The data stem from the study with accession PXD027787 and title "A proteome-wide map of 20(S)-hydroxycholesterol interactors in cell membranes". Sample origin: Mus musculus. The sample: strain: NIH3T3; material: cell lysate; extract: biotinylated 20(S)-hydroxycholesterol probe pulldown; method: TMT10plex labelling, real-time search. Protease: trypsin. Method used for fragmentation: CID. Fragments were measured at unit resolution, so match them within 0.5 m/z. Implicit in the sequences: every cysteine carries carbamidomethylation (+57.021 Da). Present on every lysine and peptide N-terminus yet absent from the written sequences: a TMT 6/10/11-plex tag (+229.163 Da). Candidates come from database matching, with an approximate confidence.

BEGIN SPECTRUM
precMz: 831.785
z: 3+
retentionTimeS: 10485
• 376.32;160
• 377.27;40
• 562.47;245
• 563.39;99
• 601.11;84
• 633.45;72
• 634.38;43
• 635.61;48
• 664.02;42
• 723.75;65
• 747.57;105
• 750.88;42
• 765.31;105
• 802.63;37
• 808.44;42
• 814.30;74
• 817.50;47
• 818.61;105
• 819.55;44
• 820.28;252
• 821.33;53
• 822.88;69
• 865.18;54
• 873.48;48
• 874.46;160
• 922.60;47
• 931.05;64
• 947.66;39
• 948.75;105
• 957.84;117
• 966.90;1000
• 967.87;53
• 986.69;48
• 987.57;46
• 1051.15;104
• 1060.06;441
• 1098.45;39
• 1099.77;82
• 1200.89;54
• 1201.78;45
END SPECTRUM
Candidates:
1. IN[+0.9840]TQWLLTSGTTEANAWK, probability 75%
2. INTQ[+0.9840]WLLTSGTTEANAWK, probability 25%
These differ only in where the modification sits.
From protein: Streptavidin (P22629) | Position in protein: 128-145
Peaks accounted for for the first candidate: 966.90: b16++; 562.47: y2; 376.32: y1; 874.46: b14++; 957.84: b16-H2O++; 765.31: b12-H2O++; 818.61: y5; 747.57: y4; 563.39: y2 M+1; 601.11: b8++; 1099.77: b7; 633.45: y3; 723.75: b11++; 931.05: b15++; 865.18: b14-H2O++; 1200.89: b8; 635.61: b9-H2O++; 986.69: b6; 873.48: b5; 1201.78: b8 M+1; 819.55: y5 M+1; 664.02: b10-H2O++; 377.27: y1 M+1; 947.66: y6